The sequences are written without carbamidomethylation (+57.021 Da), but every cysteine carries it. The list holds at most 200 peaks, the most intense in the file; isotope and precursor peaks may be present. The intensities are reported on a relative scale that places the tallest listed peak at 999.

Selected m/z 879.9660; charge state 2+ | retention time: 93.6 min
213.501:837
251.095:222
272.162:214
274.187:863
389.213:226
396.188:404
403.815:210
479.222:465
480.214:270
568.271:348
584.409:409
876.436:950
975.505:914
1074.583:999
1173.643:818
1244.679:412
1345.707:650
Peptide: ENK(ac)TAVVVGTITDDVR (0.98)
Mods: acetylation on K3
Theoretical neutral mass: 1757.9159 Da
Precursor error: +0.9 ppm
Matched intensity: 64%
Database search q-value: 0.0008
Source protein: Large ribosomal subunit protein eL18 (RPL18, Q07020)
Residues: 76-91
Observed mass: 1757.917 Da
Order taken from the database: E1-T4, G9-D13, V15-R16
Fragment annotation: 274.187 = y2, 389.213 = y3, 876.436 = y8, 975.505 = y9, 1074.583 = y10, 1173.643 = y11, 1244.679 = y12, 396.188 = b3-18, 568.271 = b5-18

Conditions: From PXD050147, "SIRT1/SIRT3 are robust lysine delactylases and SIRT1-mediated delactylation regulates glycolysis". Organism of origin: Homo sapiens. Conditions of this sample: strain: HepG2; material: cells; health: hepatoblastoma; genotype: wild type; extract: lysine acetylation peptide enrichment (pan anti-Kac). The enzyme used for digestion was trypsin. Acquired on Q Exactive HF with HCD.